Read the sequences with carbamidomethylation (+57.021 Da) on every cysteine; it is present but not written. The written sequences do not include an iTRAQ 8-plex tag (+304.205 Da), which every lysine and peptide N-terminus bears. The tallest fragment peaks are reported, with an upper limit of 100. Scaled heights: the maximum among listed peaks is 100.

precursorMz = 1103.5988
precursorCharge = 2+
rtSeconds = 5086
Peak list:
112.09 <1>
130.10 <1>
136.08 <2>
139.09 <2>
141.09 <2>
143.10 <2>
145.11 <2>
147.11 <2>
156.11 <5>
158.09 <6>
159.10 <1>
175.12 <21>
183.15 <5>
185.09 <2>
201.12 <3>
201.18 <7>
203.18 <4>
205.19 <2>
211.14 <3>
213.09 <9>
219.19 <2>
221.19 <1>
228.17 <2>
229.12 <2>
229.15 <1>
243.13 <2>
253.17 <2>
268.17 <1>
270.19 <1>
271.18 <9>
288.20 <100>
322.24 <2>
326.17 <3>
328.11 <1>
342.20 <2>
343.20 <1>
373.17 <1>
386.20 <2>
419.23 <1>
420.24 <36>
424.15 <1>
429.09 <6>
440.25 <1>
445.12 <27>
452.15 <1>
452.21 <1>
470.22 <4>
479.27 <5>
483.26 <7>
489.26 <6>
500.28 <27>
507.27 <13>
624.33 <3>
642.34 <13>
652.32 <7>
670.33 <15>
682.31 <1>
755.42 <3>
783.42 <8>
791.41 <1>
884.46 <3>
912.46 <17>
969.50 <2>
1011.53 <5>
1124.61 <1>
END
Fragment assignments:
112.09	Imm-R-NH3
136.08	Imm-Y
158.09	y_1-NH3
175.12	y_1
183.15	int LP-CO
185.09	int DP-CO
201.12	int EV-CO
211.14	int LP
213.09	int DP
229.12	int EV
243.13	int IE
268.17	int PLG
270.19	y_2-H2O
271.18	y_2-NH3
288.20	y_2
326.17	int PDL
328.11	int DPD
342.20	int IEV
373.17	int LGSD
386.20	y_3-NH3
420.24	b_1
470.22	int PLGSD
479.27	a_2
483.26	y_4-NH3
489.26	b_2-H2O
500.28	y_4
507.27	b_2
642.34	a_3
652.32	b_3-H2O
670.33	b_3
755.42	a_4
783.42	b_4
884.46	a_5
912.46	b_5
969.50	y_9
1011.53	b_6
1124.61	b_7
Call: DSYIEVLLPLGSDPDLR
Match confidence: secure, 99%
Mods: only the fixed ones
Elemental formula: C92[13C]7H160N23[15N]O32
Intensity explained: 80%
Protein match: Acyl-CoA thioesterase 9 (Acot9, F7ETS0)
Observed mass: 2205.183 Da

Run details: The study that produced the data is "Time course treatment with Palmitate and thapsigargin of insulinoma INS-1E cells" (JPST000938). The biological source of the sample is Rattus rattus. Sample details: material: INS-1E insulinoma cells; strain: INS-1E. The proteins were cleaved with trypsin. The peptide ions were fragmented by HCD; the mass spectrometer was LTQ Orbitrap Velos.